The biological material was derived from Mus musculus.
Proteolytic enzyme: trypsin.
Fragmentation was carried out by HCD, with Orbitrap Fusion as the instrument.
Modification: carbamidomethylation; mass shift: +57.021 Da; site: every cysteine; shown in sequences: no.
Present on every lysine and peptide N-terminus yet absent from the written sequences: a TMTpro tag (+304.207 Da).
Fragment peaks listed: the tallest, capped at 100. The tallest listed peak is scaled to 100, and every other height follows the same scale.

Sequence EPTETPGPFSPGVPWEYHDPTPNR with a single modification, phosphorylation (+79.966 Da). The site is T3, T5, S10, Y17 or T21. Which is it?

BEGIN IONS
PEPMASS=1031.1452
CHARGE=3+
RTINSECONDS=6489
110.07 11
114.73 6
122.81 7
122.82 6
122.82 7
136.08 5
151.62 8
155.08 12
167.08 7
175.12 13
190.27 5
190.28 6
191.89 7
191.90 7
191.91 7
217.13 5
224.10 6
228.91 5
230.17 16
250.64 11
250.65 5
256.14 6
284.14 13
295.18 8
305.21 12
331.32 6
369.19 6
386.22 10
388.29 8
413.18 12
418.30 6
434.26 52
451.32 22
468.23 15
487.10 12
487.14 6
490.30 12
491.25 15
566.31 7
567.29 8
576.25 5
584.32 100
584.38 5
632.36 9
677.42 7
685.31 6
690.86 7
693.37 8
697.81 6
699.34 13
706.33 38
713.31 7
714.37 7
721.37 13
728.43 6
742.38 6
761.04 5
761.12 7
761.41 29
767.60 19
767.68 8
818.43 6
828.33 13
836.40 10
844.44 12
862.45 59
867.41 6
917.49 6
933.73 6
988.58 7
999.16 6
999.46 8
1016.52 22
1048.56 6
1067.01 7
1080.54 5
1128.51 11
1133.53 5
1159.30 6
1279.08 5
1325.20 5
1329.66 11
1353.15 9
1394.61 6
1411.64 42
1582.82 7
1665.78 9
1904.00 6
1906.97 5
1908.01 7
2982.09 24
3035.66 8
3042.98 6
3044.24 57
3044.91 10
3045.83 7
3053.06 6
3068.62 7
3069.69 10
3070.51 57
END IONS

What is seen for b5 at 862.45 and b7 at 1016.52 fits S10 and does not fit T5. Localization to S10 is in line with b4 at 761.41, b5 at 862.45 and b7 at 1016.52; localization to T3 is not. Compatible with y11++ at 706.33, y9 at 1128.51 and y11 at 1411.64: S10. Not compatible: Y17. The modification is located at S10, i.e. EPTETPGPFS[Phospho]PGVPWEYHDPTPNR.

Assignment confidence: confident
Peak identities: immonium H 110.07, immonium Y 136.08, int. PG 155.08, y1 175.12, int. PW-CO 256.14, int. PW 284.14, whole tag 305.21, y3-NH3 369.19, y3 386.22, int. PWE 413.18, b1 434.26, y5-H2O 566.31, y5-NH3 567.29, int. PWEY 576.25, y5 584.32, b3 632.36, y11-NH3++ 697.81, y6 699.34, y11++ 706.33, int. PWEYH 713.31, b4 761.41, int. PWEYHD 828.33, y7 836.40, b5-H2O 844.44, b5 862.45, y15-H3PO4++ 867.41, y8 999.46, b7 1016.52, y9 1128.51, b10-H3PO4 1329.66, b22-H3PO4++ 1353.15, y11-NH3 1394.61, y11 1411.64, b13-H3PO4 1582.82